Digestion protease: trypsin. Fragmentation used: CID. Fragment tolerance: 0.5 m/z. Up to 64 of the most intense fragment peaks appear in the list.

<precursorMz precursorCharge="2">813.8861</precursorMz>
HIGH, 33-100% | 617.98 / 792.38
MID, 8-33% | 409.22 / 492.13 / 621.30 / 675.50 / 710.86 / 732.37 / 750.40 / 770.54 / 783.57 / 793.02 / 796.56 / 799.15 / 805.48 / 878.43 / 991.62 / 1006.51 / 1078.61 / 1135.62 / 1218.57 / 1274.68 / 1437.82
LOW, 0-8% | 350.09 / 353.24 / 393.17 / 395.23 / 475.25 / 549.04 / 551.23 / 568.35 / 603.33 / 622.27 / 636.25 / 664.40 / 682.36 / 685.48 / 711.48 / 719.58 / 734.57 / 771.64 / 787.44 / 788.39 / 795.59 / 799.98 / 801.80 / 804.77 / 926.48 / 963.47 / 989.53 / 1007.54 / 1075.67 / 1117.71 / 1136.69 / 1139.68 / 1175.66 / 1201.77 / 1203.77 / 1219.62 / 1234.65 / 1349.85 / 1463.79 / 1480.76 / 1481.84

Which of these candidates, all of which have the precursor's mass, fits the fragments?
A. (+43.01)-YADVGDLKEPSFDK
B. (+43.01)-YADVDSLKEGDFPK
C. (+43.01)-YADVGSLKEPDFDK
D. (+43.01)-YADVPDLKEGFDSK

(+43.01)-YADVGSLKEPDFDK, choice C. Compare the matched b and y ions: 16 for A, 10 for B, 20 for C and 11 for D.

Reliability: 0.85
Matched peaks: 617.98: y11(2+) | 1135.62: y10 | 621.30: y5 | 1006.51: b9 | 878.43: y7 | 409.22: y3 | 1218.57: b11 | 710.86: y13(2+) | 675.50: y12(2+) | 750.40: y6 | 1078.61: y9 | 492.13: b4 | 991.62: y8 | 393.17: b3 | 989.53: b9-17 | 568.35: y10(2+) | 1136.69: y10 iso1 | 1480.76: b13 | 1007.54: b9 iso1 | 1234.65: y11 | 622.27: y5 iso1 | 636.25: b6 | 1219.62: b11 iso1 | 475.25: b4-17 | 1481.84: b13 iso1 | 603.33: y5-18 | 1117.71: y10-18 | 1463.79: b13-17